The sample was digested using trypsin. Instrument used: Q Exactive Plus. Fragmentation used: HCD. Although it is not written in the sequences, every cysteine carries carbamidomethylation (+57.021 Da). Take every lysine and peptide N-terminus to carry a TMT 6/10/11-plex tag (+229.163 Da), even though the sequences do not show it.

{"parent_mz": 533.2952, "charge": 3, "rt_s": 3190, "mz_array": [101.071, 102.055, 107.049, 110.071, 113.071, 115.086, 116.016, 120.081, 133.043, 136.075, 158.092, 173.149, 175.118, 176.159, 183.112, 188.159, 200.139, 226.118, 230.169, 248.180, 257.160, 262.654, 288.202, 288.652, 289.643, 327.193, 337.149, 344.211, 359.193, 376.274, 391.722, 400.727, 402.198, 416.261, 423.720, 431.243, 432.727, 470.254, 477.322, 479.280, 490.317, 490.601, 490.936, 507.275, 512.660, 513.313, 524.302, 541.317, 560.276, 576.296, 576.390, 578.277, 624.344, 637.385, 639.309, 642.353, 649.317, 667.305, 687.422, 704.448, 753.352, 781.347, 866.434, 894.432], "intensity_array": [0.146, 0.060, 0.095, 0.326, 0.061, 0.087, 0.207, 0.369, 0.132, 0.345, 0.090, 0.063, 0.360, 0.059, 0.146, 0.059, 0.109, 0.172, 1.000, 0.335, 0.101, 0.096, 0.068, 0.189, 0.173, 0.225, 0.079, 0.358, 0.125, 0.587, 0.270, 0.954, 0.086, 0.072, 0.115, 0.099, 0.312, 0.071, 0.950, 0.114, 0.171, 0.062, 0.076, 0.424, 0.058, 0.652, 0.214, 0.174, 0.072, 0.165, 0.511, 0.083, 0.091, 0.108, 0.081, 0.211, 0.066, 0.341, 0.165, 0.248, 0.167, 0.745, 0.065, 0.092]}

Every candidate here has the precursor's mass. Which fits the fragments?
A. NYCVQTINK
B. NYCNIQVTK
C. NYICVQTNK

Choice B, NYCNIQVTK.

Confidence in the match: almost certain
Annotated peaks: 230.169 (intact tag), 477.322 (y2), 781.347 (b4), 376.274 (y1), 576.390 (y3), 507.275 (b2), 344.211 (b1), 136.075 (imm Y), 667.305 (b3), 704.448 (y4), 753.352 (a4), 687.422 (y4-NH3), 101.071 (imm Q), 133.043 (imm C(cam)), 479.280 (a2), 894.432 (b5), 639.309 (a3), 866.434 (a5)